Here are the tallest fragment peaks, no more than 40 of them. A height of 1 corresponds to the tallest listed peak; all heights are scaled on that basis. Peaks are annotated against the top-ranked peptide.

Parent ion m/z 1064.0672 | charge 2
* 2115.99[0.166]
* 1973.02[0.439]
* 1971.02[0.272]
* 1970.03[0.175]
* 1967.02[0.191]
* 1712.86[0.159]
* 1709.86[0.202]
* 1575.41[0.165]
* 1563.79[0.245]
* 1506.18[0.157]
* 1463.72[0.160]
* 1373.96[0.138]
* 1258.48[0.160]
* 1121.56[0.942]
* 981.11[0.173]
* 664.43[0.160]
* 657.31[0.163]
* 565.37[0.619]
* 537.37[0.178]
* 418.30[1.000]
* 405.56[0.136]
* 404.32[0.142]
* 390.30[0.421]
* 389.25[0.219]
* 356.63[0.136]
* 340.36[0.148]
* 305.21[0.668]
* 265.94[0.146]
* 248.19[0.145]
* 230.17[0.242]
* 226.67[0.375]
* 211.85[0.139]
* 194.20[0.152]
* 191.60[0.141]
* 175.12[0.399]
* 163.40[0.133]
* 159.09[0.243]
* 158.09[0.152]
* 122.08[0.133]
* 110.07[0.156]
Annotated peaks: 175.12 y1 +R | 389.25 y3 +TL | 1121.56 y9 | 1463.72 y13 | 1709.86 y15 +FV | 418.30 b1 +[TMTpro]-L | 565.37 b2 +F | 664.43 b3 +V | 158.09 y1-NH3 | 390.30 a1 | 537.37 a2 | 159.09 imm W | 305.21 whole tag
Shortlist: {"[TMTpro]-LFVGGLDWSTTQETLR": "fairly confident"}
Elemental formula: C90[13C]7H152N22[15N]2O29
Intensity explained: 52%
Cleavages seen: 6 of 15
Protein match: DAZ-associated protein 1 (DAZAP1, Q96EP5)
Position in protein: 12-27
Protein's organism: Homo sapiens
Precursor neutral mass: 2126.120 Da
Stretches of unproven order: G4-D7, W8-E13, T14-L15

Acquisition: The sample was sourced from Homo sapiens. Conditions of this sample: strain: LNCaP; material: nuclear lysate. Protease for the digest: trypsin. The peptide ions were fragmented by HCD; the mass spectrometer was Orbitrap Exploris 480.